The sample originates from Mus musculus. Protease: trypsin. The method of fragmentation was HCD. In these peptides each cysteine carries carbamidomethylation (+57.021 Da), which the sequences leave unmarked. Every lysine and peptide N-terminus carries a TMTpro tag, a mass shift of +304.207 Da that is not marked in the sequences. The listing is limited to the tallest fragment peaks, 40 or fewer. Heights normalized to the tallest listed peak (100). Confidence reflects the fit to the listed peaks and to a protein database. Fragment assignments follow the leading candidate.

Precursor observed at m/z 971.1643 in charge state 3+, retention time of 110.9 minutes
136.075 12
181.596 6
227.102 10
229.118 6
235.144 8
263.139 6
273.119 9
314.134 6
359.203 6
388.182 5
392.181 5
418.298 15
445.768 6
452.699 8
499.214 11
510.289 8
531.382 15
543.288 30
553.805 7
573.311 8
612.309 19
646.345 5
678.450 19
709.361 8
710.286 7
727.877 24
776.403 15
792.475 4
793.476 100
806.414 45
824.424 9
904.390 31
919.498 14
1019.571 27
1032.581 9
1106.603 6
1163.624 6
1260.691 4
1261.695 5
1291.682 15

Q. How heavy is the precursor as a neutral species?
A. Multiplying (m/z − 1.00728) by 3 gives a neutral mass of 2910.471 Da.

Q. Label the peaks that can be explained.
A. 359.203: y3 +PSR; 543.288: y5 +PS; 710.286: y6 +S(ph); 904.390: y8 +PP; 452.699: y8^2; 418.298: b1 +L; 531.382: b2 +L; 678.450: b3 +F; 793.476: b4 +D; 1019.571: b6 +PE; 1106.603: b7 +S; 1163.624: b8 +G; 1291.682: b9 +Q; 263.139: y5-H2O^2; 612.309: y6-H3PO4; 709.361: y7-H3PO4; 806.414: y8-H3PO4; 919.498: y9-H3PO4; 1032.581: y10-H3PO4; 1260.691: y12-H3PO4; 227.102: internal PE; 229.118: internal VE; 273.119: internal SGQ; 314.134: internal PES; 392.181: internal YVE; 499.214: internal PESGQ; 136.075: imm. Y; 1261.695: y12-H3PO4+i

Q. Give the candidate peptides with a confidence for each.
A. LLFDPESGQYVEVLLPPS(ph)PSPSR (confidence 98%)

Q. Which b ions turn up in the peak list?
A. b1, b2, b3, b4, b6, b7, b8 and b9.